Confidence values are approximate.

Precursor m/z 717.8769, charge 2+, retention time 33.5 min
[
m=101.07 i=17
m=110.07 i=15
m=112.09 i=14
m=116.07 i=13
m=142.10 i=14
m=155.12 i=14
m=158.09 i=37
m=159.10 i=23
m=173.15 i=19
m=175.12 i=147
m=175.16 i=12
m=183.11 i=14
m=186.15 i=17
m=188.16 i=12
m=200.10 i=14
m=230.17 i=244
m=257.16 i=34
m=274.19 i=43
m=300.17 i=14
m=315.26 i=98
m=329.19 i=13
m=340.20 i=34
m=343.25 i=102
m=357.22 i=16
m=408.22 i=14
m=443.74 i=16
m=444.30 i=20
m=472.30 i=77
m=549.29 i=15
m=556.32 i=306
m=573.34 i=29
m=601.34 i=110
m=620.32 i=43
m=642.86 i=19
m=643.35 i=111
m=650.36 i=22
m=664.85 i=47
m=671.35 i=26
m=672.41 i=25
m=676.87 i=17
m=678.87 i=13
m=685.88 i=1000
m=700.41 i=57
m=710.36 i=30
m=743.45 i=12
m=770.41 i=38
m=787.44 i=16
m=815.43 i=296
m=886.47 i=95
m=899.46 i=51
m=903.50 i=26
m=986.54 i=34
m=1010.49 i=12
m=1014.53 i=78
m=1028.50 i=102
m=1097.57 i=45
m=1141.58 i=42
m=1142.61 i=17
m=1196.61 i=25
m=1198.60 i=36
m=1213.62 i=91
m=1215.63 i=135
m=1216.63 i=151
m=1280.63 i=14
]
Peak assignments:
  101.07 Imm-Q
  112.09 Imm-R-17
  158.09 y_1-17
  175.12 y_1
  230.17 tag ion
  257.16 y_2-17
  274.19 y_2
  315.26 a_1
  343.25 b_1
  357.22 y_3-64
  444.30 a_2
  472.30 b_2
  556.32 y_5-64
  573.34 a_3
  601.34 b_3
  620.32 y_5
  671.35 y_6-64
  672.41 a_4
  685.88 precursor-64^2+
  700.41 b_4
  770.41 y_7-64
  787.44 a_5
  815.43 b_5
  886.47 b_6
  899.46 y_8-64
  986.54 a_7
  1014.53 b_7
  1028.50 y_9-64
  1097.57 b_8-64
Peptide: [TMT6plex]-IEEVDAQM[Oxidation]VR (99%)
Modifications: a TMT 6/10/11-plex tag on the N-terminus and oxidation on M8
Chemical formula: C57[13C]4H104N15[15N]O21S
Calculated mass: 1433.7387 Da
Intensity explained: 75%
Backbone bonds with an ion: 9 of 9
Protein: Cytochrome b-c1 complex subunit 1, mitochondrial (Uqcrc1, Q68FY0)
Protein's organism: Rattus norvegicus
Measured neutral mass: 1433.739 Da
Order taken from the database: none

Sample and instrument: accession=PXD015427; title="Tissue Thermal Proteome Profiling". Derived from Rattus norvegicus. Protease for the digest: trypsin. Data were collected with HCD fragmentation on Q Exactive.